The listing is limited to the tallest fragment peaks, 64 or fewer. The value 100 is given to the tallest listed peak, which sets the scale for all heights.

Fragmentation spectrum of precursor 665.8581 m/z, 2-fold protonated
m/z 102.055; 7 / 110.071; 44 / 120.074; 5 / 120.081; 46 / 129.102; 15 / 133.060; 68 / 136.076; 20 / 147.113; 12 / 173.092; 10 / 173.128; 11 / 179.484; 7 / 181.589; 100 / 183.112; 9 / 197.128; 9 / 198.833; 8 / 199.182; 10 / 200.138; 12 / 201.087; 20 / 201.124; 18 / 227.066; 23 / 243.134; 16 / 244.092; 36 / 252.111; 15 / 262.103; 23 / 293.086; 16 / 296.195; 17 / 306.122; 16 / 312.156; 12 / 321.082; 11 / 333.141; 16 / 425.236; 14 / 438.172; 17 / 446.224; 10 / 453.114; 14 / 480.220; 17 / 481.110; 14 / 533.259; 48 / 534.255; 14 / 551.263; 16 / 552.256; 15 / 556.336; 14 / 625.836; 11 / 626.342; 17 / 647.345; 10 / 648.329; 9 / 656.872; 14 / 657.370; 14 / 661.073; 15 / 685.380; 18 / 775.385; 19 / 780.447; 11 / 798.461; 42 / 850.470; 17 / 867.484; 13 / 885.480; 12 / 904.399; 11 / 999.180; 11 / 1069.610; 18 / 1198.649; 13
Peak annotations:
ion	m/z
y1 +N	133.060
y2 +E	262.103
y3 +A	333.141
y4 +L	446.224
y5 +S	533.259
y7 +EL	775.385
b2 +LS	201.124
b5 +LLE	556.336
b6 +E	685.380
b7 +L	798.461
b8 +S	885.480
b10 +LA	1069.610
b11 +E	1198.649
y2-18	244.092
b2-18	183.112
b3-18	296.195
b7-18	780.447
b8-18	867.484
a2	173.128
imm. E	102.055
Hits:
#1 LSLLEELSLAEN, probability 0.99
Chemical formula: C58H99N13O22; Bond coverage: 8 of 11; From protein: Mimecan (OGN, P20774); Residues: 166-177; Measured neutral mass: 1329.702 Da

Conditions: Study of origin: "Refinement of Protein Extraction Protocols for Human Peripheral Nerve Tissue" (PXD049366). Sample species: Homo sapiens. Cleavage enzyme: trypsin. The mass spectrometer used was Orbitrap Eclipse, with HCD as the fragmentation method.